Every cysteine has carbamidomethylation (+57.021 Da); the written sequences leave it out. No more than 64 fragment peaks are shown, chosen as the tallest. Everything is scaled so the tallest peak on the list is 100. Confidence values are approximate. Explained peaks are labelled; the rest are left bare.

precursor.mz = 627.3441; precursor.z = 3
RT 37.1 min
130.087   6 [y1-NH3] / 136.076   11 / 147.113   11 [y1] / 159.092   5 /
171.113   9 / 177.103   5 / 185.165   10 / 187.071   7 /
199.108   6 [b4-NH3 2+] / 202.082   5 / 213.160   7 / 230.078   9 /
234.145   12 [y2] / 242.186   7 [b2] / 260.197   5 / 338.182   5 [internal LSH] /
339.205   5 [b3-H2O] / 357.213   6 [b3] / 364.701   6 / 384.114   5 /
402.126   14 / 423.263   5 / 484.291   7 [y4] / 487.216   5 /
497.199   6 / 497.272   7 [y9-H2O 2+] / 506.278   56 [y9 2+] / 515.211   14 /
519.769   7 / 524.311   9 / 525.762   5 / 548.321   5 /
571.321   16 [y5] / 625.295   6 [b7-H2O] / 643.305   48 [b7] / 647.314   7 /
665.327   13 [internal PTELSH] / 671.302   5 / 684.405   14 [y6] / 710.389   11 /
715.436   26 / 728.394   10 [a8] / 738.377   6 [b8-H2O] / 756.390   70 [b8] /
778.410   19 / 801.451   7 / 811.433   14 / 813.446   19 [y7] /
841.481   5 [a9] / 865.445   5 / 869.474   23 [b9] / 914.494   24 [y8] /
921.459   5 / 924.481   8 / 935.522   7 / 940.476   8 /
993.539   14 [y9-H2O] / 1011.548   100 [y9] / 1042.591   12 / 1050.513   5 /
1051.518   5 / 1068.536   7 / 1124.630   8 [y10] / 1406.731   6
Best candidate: IKDGGGDILPTELSHISK - 99%
Mods: none
Formula: C82H138N22O28
Theoretical neutral mass: 1879.0051 Da
Mass error: +2.9 ppm
Matched intensity: 62%
Cleavages seen: 12 of 17
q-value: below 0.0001
Protein match: Na(+)-translocating NADH-quinone reductase subunit F (nqrF, A0A6L9JTP9)
Location: 83-100
Species: Photorhabdus laumondii
Neutral mass: 1879.010 Da
Probably co-isolated: NDNKPLQQETWTYLK [z=3] - 230.078 b2; 260.197 y2; 423.263 y3; 524.311 y4; 710.389 y5; 811.433 y6; 940.476 y7; 1068.536 y8; 1406.731 y11

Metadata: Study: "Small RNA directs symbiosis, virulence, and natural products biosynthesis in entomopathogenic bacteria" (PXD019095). The sample under study is from Photorhabdus laumondii. Digested with trypsin. Acquisition was done on Q Exactive.